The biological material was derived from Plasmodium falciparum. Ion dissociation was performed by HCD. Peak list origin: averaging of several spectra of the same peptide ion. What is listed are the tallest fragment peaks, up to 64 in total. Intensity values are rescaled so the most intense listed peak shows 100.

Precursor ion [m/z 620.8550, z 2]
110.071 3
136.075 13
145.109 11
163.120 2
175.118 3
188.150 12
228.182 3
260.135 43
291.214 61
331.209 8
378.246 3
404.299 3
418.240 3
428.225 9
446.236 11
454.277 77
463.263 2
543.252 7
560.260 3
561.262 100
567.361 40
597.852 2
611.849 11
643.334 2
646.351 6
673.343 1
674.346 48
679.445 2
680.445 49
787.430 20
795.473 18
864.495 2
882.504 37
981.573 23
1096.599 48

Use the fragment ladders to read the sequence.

Converting the precursor at m/z 620.8550 (2+) to neutral mass gives 1239.695 Da.

y ladder from the C-terminus, baseline water + proton = 19.018:
y1 291.214: +272.196 = K(+144.10)
y2 454.277: +163.063 = Y
y3 567.361: +113.084 = L/I
y4 680.445: +113.084 = L/I
y5 795.473: +115.028 = D
y6 882.504: +87.031 = S
y7 981.573: +99.069 = V
What remains between the final y ion and the whole peptide (MH+)? 259.13 = D with the terminal +144.10

b series, read from the N-terminus, beginning at a proton (1.007):
b1 260.135: +259.128 = D with the terminal +144.10
b3 446.236: +186.101 = a gap, perhaps S + V
b4 561.262: +115.026 = D
b5 674.346: +113.084 = L/I
b6 787.430: +113.084 = L/I
The gap from the last b ion to the whole peptide (MH+, less water) is 435.26, which corresponds to a gap, perhaps K(+144.10) + Y

The peptide that matches is (itraq4)-DVSDLLYK(itraq4), with a calculated mass of 1239.695 Da. Telling L from I takes more than these masses.

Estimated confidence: secure, 99%
Matched peaks:
291.214	y1
454.277	y2
567.361	y3
680.445	y4
795.473	y5
882.504	y6
981.573	y7
260.135	b1
446.236	b3
561.262	b4
674.346	b5
787.430	b6
864.495	y6-H2O
428.225	b3-H2O
543.252	b4-H2O
331.209	a2
418.240	a3
646.351	a5
611.849	parent-H2O 2+
136.075	imm(Y)
145.109	whole tag